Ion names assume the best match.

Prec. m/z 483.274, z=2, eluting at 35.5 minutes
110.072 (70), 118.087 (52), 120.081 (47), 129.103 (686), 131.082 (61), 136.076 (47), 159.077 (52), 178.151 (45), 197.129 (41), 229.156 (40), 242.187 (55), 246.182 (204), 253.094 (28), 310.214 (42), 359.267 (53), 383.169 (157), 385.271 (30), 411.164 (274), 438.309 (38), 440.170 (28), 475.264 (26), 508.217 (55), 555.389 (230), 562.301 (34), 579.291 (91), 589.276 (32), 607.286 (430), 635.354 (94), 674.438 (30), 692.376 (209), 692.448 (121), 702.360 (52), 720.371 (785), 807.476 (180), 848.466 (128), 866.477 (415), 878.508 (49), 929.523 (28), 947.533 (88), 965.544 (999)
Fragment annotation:
118.087 y(1)
246.182 y(2)
359.267 y(3)
555.389 y(5)
692.448 y(6)
807.476 y(7)
878.508 y(8)
159.077 b(2)
411.164 b(4)
508.217 b(5)
607.286 b(6)
720.371 b(7)
848.466 b(8)
229.156 y(2)-NH3
589.276 b(6)-H2O
702.360 b(7)-H2O
131.082 a(2)
383.169 a(4)
579.291 a(6)
692.376 a(7)
965.544 precursor
197.129 internal PV
242.187 internal IK
253.094 internal DH
310.214 internal PVI
438.309 internal PVIK
110.072 immonium H
Putative IDs: {"SADHPVIKV": 0.99}
Molecular formula: C43H72N12O13
Intensity explained: 74%
From protein: Ubiquitin-protein ligase E3C (UBE3C, Q15386)
Position in protein: 987-995
Protein's organism: Homo sapiens
Measured neutral mass: 964.533 Da
Order taken from the database: none

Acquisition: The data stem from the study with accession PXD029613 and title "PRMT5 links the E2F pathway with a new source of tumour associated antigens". Organism: Homo sapiens. Conditions of this sample: strain: HCT116; material: colon cancer cells. The peptides were analyzed without enzymatic digestion. Run on Orbitrap Fusion Lumos.